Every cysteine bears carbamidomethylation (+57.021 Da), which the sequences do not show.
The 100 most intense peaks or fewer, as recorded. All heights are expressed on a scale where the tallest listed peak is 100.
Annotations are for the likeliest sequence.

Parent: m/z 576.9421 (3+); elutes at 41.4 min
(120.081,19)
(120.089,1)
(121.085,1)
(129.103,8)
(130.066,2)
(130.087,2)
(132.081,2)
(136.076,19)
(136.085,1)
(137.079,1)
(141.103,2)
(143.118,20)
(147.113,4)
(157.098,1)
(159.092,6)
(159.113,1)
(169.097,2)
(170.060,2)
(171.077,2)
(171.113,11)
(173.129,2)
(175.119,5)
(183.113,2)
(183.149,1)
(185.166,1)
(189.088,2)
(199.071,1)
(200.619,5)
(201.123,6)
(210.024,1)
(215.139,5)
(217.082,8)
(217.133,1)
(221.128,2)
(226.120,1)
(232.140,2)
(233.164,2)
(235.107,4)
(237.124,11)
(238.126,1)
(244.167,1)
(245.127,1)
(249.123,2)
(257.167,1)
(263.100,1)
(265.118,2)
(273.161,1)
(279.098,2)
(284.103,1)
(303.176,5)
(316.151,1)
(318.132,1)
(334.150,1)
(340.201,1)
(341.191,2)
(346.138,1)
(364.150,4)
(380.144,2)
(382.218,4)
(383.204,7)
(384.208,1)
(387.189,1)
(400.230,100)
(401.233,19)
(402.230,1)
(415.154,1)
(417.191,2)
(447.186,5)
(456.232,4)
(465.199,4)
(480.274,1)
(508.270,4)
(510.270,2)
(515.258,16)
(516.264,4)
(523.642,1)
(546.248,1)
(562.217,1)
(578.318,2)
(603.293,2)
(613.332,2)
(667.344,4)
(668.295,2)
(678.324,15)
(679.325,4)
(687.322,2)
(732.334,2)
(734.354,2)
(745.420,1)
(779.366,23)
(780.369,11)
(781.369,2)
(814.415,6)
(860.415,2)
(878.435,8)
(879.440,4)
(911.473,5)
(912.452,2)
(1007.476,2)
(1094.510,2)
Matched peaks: 175.119 y1; 232.140 y2; 303.176 y3; 400.230 y4; 200.619 y4++; 515.258 y5; 678.324 y6; 779.366 y7; 878.435 y8; 1007.476 y9; 1094.510 y10; 171.113 b2; 387.189 b4; 382.218 y4-H2O; 383.204 y4-NH3; 249.123 y5-H2O++; 860.415 y8-H2O; 143.118 a2; 244.167 a3; 141.103 int PA-CO; 169.097 int PA; 171.077 int TS-H2O; 173.129 int VT-CO; 183.113 int VT-H2O; 189.088 int TS; 199.071 int TD-H2O; 201.123 int VT; 217.082 int TD; 226.120 int PAG; 235.107 int DF-CO; 237.124 int TY-CO; 263.100 int DF; 265.118 int TY; 279.098 int YD; 316.151 int VTD; 318.132 int TSE; 346.138 int TDF-H2O; 364.150 int TDF; 380.144 int TYD; 447.186 int YDPA; 465.199 int TDFT; 120.081 immonium F; 136.076 immonium Y; 121.085 immonium F M+1; 137.079 immonium Y M+1; 238.126 int TY-CO M+1; 384.208 y4-NH3 M+1; 401.233 y4 M+1; 516.264 y5 M+1; 679.325 y6 M+1; 780.369 y7 M+1; 781.369 y7 M+2; 879.440 y8 M+1
Interpretation: AVTDFTSEVTYDPAGR (99%)
Mods: none
Calculated mass: 1727.8002 Da
Intensity explained: 79%
Bond coverage: 12 of 15
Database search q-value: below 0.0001
Organism: Homo sapiens
Measured neutral mass: 1727.804 Da
Order taken from the database: A1-V2, T3-D4, F5-T6

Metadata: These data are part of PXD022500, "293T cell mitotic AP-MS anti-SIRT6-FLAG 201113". The sample was obtained from Homo sapiens. Sample details: strain: HEK293T; material: cells; treatment: paclitaxel (mitotic arrest); time: mitosis; medium: DMEM with 10% fetal bovine serum; extract: anti-FLAG immunoprecipitation, in-gel digest. Protease: trypsin. Fragmentation was carried out by HCD, with Q Exactive HF as the instrument.